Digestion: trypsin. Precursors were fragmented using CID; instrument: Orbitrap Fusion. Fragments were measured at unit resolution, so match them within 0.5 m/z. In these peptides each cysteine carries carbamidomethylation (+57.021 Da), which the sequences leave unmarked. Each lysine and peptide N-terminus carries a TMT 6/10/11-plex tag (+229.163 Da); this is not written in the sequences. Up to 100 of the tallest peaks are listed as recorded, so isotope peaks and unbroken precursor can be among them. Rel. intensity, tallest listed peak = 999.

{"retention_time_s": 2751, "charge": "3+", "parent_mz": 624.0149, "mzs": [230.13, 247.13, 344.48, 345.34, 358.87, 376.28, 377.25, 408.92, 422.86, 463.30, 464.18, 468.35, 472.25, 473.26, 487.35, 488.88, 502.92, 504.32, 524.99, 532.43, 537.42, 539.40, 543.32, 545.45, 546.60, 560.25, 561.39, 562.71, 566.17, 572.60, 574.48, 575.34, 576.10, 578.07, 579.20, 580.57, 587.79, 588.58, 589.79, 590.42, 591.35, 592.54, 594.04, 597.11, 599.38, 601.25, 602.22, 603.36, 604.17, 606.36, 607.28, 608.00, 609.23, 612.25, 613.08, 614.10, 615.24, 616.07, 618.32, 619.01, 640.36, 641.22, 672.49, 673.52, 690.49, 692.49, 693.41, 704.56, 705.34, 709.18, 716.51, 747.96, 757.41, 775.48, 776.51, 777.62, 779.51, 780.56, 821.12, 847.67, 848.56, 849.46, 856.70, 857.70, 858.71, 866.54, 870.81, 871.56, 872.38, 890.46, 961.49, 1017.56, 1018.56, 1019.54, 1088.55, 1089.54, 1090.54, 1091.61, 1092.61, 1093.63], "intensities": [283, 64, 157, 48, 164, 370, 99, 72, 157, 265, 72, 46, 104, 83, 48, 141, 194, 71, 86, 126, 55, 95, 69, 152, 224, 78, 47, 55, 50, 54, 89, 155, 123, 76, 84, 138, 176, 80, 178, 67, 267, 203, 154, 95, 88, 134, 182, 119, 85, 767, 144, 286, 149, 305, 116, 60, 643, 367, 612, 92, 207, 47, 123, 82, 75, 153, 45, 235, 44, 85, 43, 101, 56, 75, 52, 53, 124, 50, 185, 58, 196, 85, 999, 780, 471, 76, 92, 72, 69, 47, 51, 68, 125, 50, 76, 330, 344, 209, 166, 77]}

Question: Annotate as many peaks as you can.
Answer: 376.28 y1 | 463.30 y2 | 591.35 y3 | 692.49 y4 | 779.51 y5 | 866.54 y6 | 578.07 y8 2+ | 716.51 b2 | 358.87 b2 2+ | 422.86 b3 2+ | 502.92 b4 2+ | 546.60 b5 2+ | 589.79 b6 2+ | 640.36 b7 2+ | 704.56 b8 2+ | 747.96 b9 2+ | 618.32 precursor-H2O 3+ | 377.25 y1 M+1 | 464.18 y2 M+1 | 693.41 y4 M+1 | 780.56 y5 M+1

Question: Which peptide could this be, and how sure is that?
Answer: KEQCSSTQSK, confident